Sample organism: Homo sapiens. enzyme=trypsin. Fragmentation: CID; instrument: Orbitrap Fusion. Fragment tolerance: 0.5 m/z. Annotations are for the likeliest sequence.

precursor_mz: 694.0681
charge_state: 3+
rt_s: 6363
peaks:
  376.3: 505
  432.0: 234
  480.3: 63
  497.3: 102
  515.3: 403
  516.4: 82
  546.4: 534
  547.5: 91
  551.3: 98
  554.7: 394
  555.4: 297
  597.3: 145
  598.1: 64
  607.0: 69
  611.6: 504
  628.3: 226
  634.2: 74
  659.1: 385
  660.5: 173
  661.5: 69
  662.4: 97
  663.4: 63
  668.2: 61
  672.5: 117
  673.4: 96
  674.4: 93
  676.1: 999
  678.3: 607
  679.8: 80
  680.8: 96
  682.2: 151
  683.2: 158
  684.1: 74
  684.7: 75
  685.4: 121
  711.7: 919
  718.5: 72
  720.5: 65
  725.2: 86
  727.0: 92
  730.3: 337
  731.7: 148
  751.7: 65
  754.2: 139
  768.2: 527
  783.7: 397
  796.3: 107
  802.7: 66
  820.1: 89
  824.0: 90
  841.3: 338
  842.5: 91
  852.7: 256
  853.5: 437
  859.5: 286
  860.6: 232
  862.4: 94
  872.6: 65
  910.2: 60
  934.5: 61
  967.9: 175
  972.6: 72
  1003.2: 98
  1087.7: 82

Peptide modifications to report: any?
Yes. Reportable: a TMT 6/10/11-plex tag on the N-terminus, acetylation on K13 and a TMT 6/10/11-plex tag on K14.

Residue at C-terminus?
K = lysine.

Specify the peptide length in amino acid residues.
14 amino acid residues.

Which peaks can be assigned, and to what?
- y(1), 376.3
- y(2), 546.4
- y(3), 659.1
- y(4), 730.3
- y(5), 859.5
- y(6), 972.6
- y(7), 1087.7
- y(9)^2, 678.3
- y(10)^2, 727.0
- y(11)^2, 783.7
- y(12)^2, 841.3
- b(3), 515.3
- b(4), 628.3
- b(5), 725.2
- b(6), 862.4
- b(6)^2, 432.0
- b(8)^2, 554.7
- b(9)^2, 611.6
- b(10)^2, 676.1
- b(11)^2, 711.7
- b(12)^2, 768.2
- b(7)^2 or b(3)-H2O, 497.3
- b(3)+i, 516.4
- y(2)+i, 547.5

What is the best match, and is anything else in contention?
[TMT6plex]-AVDIPHMDIEALK[Acetyl]K[TMT6plex]
ID confidence: 99%

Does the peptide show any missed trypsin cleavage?
Count: 0.

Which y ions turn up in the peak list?
y1, y2, y3, y4, y5, y6, y7, y9, y10, y11 and y12.

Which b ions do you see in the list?
b3, b4, b5, b6, b8, b9, b10, b11 and b12.